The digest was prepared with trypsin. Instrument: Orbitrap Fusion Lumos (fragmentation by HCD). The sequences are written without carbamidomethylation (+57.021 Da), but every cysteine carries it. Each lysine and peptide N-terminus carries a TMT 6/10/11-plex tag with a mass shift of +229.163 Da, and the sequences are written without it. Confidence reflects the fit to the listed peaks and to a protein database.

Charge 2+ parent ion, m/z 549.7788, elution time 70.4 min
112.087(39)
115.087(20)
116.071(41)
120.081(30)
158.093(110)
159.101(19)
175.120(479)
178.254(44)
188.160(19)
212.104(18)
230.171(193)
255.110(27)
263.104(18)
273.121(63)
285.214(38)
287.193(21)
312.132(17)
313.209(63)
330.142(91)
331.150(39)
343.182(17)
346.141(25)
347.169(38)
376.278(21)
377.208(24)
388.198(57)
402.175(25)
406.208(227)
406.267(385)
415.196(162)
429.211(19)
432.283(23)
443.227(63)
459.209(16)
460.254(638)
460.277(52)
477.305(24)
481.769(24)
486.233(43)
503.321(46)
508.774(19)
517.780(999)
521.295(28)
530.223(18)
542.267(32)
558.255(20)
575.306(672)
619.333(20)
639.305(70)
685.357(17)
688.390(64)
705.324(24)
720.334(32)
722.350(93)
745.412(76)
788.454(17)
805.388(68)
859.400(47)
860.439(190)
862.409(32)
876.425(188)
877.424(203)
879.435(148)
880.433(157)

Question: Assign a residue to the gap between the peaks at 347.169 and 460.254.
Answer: Taking the difference yields 113.085, in agreement with leucine or isoleucine (L/I), residue mass 113.084.

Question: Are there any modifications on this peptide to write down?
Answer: Affirmative: oxidation on M1.

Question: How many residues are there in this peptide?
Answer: Its length is 7 residues.

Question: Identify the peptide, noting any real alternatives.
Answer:
1) M(ox)FDIGDR: 98%

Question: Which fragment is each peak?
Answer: 112.087 (R-NH3 immonium), 120.081 (F immonium), 158.093 (y1-NH3), 175.120 (y1), 230.171 (intact tag), 273.121 (y2-NH3), 330.142 (y3-NH3), 347.169 (y3), 377.208 (b1), 443.227 (y4-NH3), 460.254 (y4), 460.277 (b2-CH4SO), 517.780 (parent-CH4SO^2), 558.255 (y5-NH3), 575.306 (b3-CH4SO), 639.305 (b3), 688.390 (b4-CH4SO), 705.324 (y6-NH3), 722.350 (y6), 745.412 (b5-CH4SO), 860.439 (b6-CH4SO)